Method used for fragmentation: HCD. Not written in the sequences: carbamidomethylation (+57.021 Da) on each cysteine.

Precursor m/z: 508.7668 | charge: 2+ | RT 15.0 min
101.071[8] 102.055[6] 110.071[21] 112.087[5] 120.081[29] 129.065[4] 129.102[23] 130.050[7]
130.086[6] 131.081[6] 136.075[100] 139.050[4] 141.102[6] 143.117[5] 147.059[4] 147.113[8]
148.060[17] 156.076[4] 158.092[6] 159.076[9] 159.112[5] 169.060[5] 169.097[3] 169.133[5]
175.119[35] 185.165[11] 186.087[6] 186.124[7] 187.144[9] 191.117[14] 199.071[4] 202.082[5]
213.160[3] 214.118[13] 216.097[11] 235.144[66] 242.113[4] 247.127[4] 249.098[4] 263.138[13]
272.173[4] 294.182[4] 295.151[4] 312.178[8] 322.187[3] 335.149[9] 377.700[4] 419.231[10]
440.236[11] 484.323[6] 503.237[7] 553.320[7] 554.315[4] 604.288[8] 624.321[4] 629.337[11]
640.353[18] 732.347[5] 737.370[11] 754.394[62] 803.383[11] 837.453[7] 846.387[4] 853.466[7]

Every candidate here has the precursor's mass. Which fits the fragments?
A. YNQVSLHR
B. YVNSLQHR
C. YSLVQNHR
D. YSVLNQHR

Answer: B

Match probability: 99%
Labelled peaks: imm Y (136.075) | a2 (235.144) | y6 (754.394) | y1 (175.119) | imm H (110.071) | y5 (640.353) | internal VN (214.118) | b2 (263.138) | y6-NH3 (737.370) | y3 (440.236) | y2 (312.178) | imm Q (101.071) | y4 (553.320) | internal VN-CO (186.124) | y7 (853.466) | y1-NH3 (158.092) | imm R-NH3 (112.087) | internal NS (202.082) | y6++ (377.700) | y2-NH3 (295.151)